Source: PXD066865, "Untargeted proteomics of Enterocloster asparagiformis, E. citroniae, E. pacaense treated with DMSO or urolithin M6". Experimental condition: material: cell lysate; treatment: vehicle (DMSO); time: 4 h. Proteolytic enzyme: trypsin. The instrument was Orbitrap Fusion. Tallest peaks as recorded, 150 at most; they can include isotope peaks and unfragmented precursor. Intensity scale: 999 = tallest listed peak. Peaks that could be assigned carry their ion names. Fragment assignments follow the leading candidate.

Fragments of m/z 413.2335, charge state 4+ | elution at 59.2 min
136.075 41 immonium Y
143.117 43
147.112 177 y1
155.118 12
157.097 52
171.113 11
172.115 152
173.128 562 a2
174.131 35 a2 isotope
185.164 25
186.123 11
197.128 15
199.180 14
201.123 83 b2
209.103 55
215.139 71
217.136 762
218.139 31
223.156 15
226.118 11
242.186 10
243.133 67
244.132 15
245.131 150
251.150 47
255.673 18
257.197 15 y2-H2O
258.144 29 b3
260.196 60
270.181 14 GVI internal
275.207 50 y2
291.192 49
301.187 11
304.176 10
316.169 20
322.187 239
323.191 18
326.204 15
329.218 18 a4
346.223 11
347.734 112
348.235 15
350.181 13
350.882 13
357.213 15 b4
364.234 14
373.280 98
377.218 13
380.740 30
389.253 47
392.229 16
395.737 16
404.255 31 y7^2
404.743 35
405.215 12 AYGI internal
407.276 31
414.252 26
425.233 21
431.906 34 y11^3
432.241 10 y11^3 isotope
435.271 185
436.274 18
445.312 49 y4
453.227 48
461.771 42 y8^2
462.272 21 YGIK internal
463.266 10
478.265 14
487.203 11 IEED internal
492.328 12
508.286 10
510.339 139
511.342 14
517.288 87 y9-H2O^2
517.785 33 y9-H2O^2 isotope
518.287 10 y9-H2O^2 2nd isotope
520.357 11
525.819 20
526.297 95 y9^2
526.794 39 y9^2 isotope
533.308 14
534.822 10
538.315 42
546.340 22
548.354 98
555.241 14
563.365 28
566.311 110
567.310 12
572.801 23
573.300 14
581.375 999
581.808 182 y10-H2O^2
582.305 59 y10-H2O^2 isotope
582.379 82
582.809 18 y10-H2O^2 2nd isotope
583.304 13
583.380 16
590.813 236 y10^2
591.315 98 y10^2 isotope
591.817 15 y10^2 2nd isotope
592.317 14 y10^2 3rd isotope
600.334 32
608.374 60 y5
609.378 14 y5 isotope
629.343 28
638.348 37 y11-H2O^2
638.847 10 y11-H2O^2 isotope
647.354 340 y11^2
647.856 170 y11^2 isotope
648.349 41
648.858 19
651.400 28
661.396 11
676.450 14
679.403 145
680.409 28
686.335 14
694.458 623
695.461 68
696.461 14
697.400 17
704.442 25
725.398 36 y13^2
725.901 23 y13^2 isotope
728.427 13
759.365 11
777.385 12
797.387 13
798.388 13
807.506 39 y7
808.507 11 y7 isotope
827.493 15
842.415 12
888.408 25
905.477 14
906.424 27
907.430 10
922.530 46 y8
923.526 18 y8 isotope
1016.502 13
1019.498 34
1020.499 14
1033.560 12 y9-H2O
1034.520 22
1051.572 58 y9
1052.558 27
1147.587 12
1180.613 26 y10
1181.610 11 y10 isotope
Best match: TVGVIEEDKAYGIKK 99%
Mods: none
Formula: C74H124N18O24
Precursor error: +0.8 ppm
Explained intensity: 34%
Bonds covered: 11 of 14
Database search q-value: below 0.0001
From protein: Aldehyde-alcohol dehydrogenase (CLOSTASPAR_00305, C0CTK7)
Organism: [Clostridium] asparagiforme
Observed mass: 1648.905 Da
Order not fixed by the main ion series: T1-V2, K9-A10, G12-I13
Apparently also in the isolation window: MLAHLLK (2+, m/z 413.25): 245.131 (b2) | 260.196 (y2) | 316.169 (b3) | 373.280 (y3) | 453.227 (b4) | 510.339 (y4) | 566.311 (b5) | 581.375 (y5) | 694.458 (y6)